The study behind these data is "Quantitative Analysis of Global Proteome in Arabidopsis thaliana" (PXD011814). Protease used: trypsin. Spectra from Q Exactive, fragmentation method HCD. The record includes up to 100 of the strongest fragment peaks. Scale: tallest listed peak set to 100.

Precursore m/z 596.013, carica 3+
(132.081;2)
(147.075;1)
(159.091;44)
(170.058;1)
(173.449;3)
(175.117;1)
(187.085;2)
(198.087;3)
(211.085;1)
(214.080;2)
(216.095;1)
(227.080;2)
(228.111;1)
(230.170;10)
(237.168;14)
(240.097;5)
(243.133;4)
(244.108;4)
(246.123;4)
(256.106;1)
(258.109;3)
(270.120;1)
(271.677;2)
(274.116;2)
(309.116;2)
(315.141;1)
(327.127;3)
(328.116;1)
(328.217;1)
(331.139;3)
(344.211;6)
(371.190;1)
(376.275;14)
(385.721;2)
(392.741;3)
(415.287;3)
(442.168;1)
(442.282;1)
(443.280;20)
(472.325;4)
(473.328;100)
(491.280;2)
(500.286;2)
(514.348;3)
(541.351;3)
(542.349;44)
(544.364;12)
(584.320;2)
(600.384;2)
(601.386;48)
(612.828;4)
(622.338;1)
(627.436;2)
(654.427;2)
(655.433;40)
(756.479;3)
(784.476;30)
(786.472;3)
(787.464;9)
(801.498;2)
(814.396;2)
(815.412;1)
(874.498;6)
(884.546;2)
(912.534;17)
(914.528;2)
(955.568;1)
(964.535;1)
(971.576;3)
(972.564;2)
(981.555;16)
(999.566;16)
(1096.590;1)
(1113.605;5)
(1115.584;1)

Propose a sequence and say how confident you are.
{"[TMT6plex]-NVVIEQSWGAPK[TMT6plex]": "99%"}

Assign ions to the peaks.
376.275: y1 +K[TMT6plex]; 473.328: y2 +P; 237.168: y2++; 544.364: y3 +A; 601.386: y4 +G; 787.464: y5 +W; 874.498: y6 +S; 344.211: b1 +[TMT6plex]-N; 443.280: b2 +V; 542.349: b3 +V; 655.433: b4 +I; 784.476: b5 +E; 912.534: b6 +Q; 999.566: b7 +S; 385.721: y5-NH3++; 981.555: b7-H2O; 415.287: a2; 627.436: a4; 756.479: a5; 971.576: a7; 240.097: internal EQ-H2O; 243.133: internal IE; 244.108: internal WG; 246.123: internal SW-CO; 256.106: internal SW-H2O; 258.109: internal EQ; 274.116: internal SW; 331.139: internal SWG; 371.190: internal IEQ; 159.091: imm(W); 230.170: whole tag

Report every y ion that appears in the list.
y1, y2, y3, y4, y5 and y6.